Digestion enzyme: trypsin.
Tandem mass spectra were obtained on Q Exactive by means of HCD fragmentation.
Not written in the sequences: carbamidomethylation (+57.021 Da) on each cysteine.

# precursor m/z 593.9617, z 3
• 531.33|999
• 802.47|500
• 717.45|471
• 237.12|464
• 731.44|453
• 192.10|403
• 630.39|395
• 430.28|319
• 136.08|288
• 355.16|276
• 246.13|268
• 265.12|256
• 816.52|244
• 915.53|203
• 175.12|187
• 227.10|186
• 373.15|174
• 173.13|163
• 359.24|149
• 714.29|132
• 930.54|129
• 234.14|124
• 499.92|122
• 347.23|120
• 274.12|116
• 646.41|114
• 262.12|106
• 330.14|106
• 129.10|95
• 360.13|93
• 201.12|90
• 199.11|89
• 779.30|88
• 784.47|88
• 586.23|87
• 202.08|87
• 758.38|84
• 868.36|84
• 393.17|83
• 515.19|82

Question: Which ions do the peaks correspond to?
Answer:
175.12: y1 +R
359.24: y3 +LA
430.28: y4 +A
531.33: y5 +T
630.39: y6 +V
731.44: y7 +T
802.47: y8 +A
930.54: y9 +Q
758.38: y14^2
265.12: b2 +YT
779.30: b6
784.47: y8-H2O
237.12: a2
173.13: int. TV-CO
199.11: int. TP
201.12: int. TV
227.10: int. PE
355.16: int. PEQ
360.13: int. QCA
515.19: int. PEQC
586.23: int. PEQCA
714.29: int. PEQCAQ
136.08: Y immonium

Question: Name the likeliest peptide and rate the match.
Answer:
  YTPEQCAQATVTALAR [0.99]

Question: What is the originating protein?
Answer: Fructose-bisphosphate aldolase (NEMVEDRAFT_v1g244812, A7SF13), residues 242 to 257.